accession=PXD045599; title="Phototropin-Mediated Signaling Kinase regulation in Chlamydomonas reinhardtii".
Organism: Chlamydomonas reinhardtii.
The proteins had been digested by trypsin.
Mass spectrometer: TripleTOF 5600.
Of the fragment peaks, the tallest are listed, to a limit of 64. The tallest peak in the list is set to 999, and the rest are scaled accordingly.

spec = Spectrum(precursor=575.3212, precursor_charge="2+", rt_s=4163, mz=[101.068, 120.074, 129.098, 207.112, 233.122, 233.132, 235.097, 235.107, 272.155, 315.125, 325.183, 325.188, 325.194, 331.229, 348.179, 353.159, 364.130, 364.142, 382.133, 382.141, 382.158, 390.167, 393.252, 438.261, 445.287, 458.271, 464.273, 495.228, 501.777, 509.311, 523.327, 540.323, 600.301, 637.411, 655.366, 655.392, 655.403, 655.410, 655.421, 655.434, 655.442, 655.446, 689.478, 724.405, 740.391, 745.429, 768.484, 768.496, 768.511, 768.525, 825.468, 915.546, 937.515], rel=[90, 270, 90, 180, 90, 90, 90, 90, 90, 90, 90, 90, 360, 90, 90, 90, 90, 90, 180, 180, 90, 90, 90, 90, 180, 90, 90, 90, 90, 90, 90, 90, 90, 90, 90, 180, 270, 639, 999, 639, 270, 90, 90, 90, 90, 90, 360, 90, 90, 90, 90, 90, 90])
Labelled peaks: y6 at 655.410; a2 at 207.112; b3 at 382.141; b2 at 235.107; int(PLN) at 325.188; y3 at 331.229; b3-H2O at 364.130; y8++ at 458.271; b4 at 495.228; y9++ at 501.777; y7 at 768.496; y8 at 915.546
Best candidate: FSM(+15.99)IPLNLAK
Assignment confidence: 99%
Alternative assignments: -
Calculated monoisotopic mass: 1148.6264 Da
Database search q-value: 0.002
Protein's organism: Chlamydomonas reinhardtii
Measured neutral mass: 1148.628 Da
Peptide ends: one end was not made by the enzyme